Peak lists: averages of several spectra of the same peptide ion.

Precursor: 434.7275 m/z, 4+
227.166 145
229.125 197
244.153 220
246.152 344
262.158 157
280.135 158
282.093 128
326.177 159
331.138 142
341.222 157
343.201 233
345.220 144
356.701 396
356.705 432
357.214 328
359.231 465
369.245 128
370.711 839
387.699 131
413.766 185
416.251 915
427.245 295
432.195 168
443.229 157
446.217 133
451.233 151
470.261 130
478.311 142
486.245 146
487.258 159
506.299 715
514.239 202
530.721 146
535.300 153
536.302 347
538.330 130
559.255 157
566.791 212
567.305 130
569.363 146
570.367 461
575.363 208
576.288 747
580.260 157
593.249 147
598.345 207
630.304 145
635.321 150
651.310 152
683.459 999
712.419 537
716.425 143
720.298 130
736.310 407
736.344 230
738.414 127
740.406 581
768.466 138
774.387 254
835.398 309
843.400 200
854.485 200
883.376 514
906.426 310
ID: LLAHAPHLFC(cam)C(cam)GIAR [confident]
Theoretical neutral mass: 1734.8810 Da
Share of listed intensity explained: 44%
Explained peaks:
227.166 145 b2
229.125 197 y2-17
244.153 220 ?
246.152 344 y2
262.158 157 ?
280.135 158 y5-17(2+)
282.093 128 ?
326.177 159 ?
331.138 142 internal C(cam)GI
341.222 157 y3-18
343.201 233 ?
345.220 144 ?
356.701 396 ?
356.705 432 ?
357.214 328 ?
359.231 465 y3
369.245 128 ?
370.711 839 b7(2+)
387.699 131 ?
413.766 185 ?
416.251 915 y4
427.245 295 b8(2+)
432.195 168 ?
443.229 157 ?
446.217 133 ?
451.233 151 ?
470.261 130 ?
478.311 142 a5
486.245 146 ?
487.258 159 ?
506.299 715 b5
514.239 202 ?
530.721 146 ?
535.300 153 ?
536.302 347 ?
538.330 130 ?
559.255 157 y5-17
566.791 212 ?
567.305 130 ?
569.363 146 ?
570.367 461 ?
575.363 208 ?
576.288 747 y5
580.260 157 ?
593.249 147 ?
598.345 207 ?
630.304 145 ?
635.321 150 ?
651.310 152 y11(2+)
683.459 999 ?
712.419 537 a7
716.425 143 ?
720.298 130 ?
736.310 407 y6
736.344 230 ?
738.414 127 ?
740.406 581 b7
768.466 138 ?
774.387 254 ?
835.398 309 ?
843.400 200 ?
854.485 200 ?
883.376 514 y7
906.426 310 ?

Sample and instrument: Source organism: Zea mays. How were the ions fragmented? By CID.